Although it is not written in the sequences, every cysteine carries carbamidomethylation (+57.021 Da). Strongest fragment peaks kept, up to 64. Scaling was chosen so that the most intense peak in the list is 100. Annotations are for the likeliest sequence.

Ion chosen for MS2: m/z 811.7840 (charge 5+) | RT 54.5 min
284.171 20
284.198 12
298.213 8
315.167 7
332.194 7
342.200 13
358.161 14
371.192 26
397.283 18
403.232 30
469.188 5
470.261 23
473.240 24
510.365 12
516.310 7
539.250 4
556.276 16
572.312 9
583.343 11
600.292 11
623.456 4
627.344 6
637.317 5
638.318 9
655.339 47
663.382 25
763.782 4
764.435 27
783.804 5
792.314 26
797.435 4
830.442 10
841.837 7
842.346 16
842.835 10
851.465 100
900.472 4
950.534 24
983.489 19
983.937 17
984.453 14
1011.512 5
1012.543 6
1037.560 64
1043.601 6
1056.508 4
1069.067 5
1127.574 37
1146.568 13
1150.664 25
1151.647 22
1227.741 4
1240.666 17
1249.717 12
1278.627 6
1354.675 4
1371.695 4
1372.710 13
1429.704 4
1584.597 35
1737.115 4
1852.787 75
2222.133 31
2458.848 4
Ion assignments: y2 = 284.17; b4 = 371.19; b5 = 470.26; b6 = 583.34; y14-H2O^2 = 783.80; y15^2 = 842.35; b10 = 983.49; y18^2 = 983.94; b11 = 1146.57; y14 = 1584.60
Likeliest peptide: GAEIVLDGVEYMVLELEDILGIVGSGSCCHTN(+0.98)SHDHK
Confidence: 35%
Alternative assignments: GAEIVLDGVEYMVLELEDILGIVGSGSCCHTNSHDHK at M+1 25%; something else 40%
Measured neutral mass: 4053.884 Da

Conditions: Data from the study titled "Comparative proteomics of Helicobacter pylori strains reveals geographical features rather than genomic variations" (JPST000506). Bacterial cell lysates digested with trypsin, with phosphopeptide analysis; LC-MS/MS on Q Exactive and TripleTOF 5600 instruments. Recorded for this sample: organism: Helicobacter pylori. Cleaved with trypsin.